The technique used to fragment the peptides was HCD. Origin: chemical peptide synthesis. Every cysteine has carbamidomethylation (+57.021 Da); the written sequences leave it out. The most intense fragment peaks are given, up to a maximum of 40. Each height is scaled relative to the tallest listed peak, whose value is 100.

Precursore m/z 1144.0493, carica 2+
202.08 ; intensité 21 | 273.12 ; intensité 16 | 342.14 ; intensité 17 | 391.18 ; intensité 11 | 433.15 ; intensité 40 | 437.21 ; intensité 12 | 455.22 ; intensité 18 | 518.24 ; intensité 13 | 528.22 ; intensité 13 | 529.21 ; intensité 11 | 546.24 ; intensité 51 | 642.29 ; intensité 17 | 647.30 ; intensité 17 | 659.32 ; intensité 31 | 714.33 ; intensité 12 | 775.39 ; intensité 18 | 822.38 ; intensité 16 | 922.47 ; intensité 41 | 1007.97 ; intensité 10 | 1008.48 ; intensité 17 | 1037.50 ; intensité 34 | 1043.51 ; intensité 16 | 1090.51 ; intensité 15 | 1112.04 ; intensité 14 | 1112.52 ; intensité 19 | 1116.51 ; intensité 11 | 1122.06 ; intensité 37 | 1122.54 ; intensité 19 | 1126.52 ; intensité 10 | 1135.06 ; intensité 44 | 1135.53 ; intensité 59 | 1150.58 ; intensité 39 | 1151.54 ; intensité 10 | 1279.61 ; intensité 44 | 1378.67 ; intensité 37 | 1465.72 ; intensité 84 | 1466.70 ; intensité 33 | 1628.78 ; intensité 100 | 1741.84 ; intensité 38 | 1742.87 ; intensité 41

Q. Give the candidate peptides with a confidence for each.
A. NSACIIYSVELDFKQQEDK - 0.99

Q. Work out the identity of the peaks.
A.
| m/z | ion |
|---|---|
| 1628.78 | y13 |
| 1465.72 | y12 |
| 1135.53 | precursor-NH3++ |
| 546.24 | b5 |
| 1135.06 | precursor-H2O++ |
| 1279.61 | y10 |
| 922.47 | y7 |
| 433.15 | b4 |
| 1150.58 | y9 |
| 1741.84 | y14 |
| 1378.67 | y11 |
| 1037.50 | y8 |
| 659.32 | b6 |
| 202.08 | b2 |
| 775.39 | y6 |
| 647.30 | y5 |
| 1008.48 | b9 |
| 642.29 | b6-NH3 |
| 273.12 | b3 |
| 1043.51 | y17++ |
| 822.38 | b7 |
| 518.24 | a5 |
| 528.22 | b5-H2O |
| 391.18 | y3 |
| 529.21 | b5-NH3 |

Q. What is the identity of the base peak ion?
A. Assignment for m/z 1628.78: y13, i.e. the last 13 residues (YSVELDFKQQEDK), charge 1+.

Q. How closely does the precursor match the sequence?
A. Against the calculated m/z of 1144.0492, the error is +0.1 ppm.